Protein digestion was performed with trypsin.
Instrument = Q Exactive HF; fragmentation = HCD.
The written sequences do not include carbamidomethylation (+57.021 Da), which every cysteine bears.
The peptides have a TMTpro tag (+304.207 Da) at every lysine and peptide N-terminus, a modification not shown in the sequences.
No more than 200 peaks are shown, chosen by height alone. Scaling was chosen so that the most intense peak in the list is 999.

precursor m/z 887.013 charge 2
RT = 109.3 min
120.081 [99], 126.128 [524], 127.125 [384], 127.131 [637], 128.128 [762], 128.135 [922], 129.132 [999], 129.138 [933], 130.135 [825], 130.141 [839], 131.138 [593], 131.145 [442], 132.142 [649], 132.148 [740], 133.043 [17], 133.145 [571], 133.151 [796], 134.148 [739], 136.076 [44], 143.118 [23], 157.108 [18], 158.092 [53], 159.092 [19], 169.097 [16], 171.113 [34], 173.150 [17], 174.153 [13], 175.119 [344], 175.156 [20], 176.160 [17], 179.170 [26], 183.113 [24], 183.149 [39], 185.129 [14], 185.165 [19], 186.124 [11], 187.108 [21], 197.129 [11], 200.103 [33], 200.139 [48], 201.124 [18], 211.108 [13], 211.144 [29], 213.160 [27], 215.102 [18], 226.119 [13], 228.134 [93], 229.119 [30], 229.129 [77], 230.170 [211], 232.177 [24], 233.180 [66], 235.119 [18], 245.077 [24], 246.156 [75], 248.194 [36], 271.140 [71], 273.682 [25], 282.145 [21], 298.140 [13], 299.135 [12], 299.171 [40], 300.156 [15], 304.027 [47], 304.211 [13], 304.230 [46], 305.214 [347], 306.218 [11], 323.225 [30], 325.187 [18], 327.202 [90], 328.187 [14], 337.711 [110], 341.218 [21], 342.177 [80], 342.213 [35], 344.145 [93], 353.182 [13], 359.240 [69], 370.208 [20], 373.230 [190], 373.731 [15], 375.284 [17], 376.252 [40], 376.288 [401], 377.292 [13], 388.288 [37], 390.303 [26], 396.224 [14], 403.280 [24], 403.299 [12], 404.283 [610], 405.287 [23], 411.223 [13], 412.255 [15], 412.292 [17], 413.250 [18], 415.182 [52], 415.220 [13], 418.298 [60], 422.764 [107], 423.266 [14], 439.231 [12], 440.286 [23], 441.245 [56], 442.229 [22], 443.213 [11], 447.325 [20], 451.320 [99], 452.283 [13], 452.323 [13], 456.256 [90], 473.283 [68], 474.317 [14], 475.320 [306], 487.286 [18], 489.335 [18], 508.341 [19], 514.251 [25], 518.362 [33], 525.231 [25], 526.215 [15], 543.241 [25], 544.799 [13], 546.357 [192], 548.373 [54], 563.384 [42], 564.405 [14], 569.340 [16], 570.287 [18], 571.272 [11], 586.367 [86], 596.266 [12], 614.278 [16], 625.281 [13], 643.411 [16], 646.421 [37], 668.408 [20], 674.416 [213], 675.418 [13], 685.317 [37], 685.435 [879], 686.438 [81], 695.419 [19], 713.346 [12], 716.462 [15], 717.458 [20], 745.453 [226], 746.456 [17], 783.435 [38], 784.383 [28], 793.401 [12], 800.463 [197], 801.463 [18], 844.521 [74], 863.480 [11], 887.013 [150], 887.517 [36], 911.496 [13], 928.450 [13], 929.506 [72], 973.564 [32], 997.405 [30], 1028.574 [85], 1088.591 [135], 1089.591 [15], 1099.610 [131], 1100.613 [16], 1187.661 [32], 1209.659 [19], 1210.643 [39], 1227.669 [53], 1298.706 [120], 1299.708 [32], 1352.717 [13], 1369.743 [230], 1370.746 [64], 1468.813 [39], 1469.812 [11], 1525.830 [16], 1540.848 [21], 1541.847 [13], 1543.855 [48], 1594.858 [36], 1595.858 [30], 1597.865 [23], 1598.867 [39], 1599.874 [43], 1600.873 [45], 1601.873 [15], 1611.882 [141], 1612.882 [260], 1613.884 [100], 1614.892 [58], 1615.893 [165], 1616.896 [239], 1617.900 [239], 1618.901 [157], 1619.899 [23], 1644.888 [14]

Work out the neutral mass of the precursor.
By the relation M = (m/z − 1.00728) × 2, M is 1772.011 Da.

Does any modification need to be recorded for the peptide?
No, none.

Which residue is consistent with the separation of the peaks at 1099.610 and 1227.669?
The separation is 128.059, consistent with glutamine (Q) at residue mass 128.059.

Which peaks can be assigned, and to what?
reporter 129.132
reporter 129.138
reporter 128.135
y6 685.435
reporter 130.141
reporter 130.135
reporter 133.151
reporter 128.128
reporter 132.148
reporter 134.148
reporter 132.142
reporter 127.131
b1 404.283
reporter 131.138
reporter 133.145
reporter 126.128
reporter 131.145
a1 376.288
reporter 127.125
tag ion 305.214
y1 175.119
b2 475.320
y13 1369.743
b5 745.453
b4 674.416
y7 800.463
b3 546.357
p(2+) 887.013
b8 1088.591
y10 1099.610
y12 1298.706
internal-LN 228.134
internal-VED 344.145
y4-17 456.256
internal-VLN 327.202
y5 586.367
y9 1028.574
y6 iso1 686.438
internal-AAQA 342.177
y2-17 229.129
y2 246.156
b6 844.521
y8 929.506
internal-AAQ 271.140
y3 359.240
y4 473.283
y13 iso1 1370.746
y11 1227.669
y1-17 158.092
internal-AVED 415.182
internal-LN-28 200.139
internal-QAV 299.171
y11-17 1210.643
y7-17 783.435
a4 646.421
p(2+) iso1 887.517
y3-17 342.213
internal-AV 171.113
internal-AQ 200.103
a3 518.362
y12 iso1 1299.708
b7 973.564
b9 1187.661
internal-VE 229.119
internal-VL 213.160
internal-ED 245.077
b1 iso1 405.287
internal-VLNI 440.286
internal-AV-28 143.118
internal-DVLN 442.229
internal-DV-28 187.108
internal-AVE-18 282.145
internal-LNI 341.218
a2 447.325
a5 717.458
internal-AQAV 370.208
y6-17 668.408
internal-VL-28 185.165
y11-18 1209.659
y7 iso1 801.463
internal-DV 215.102
y1-18 157.108
internal-VE-28 201.124
b5 iso1 746.456
y5-17 569.340
y10 iso1 1100.613
internal-AVE 300.156
b8 iso1 1089.591
internal-LNIA 412.255
internal-IA 185.129
internal-DVL 328.187
internal-VE-18 211.108
a1 iso1 377.292
y8-18 911.496
y13-17 1352.717
b4 iso1 675.418
tag ion iso1 306.218
internal-VEDV 443.213

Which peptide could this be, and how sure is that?
VAAQAVEDVLNIAR (high, 99%)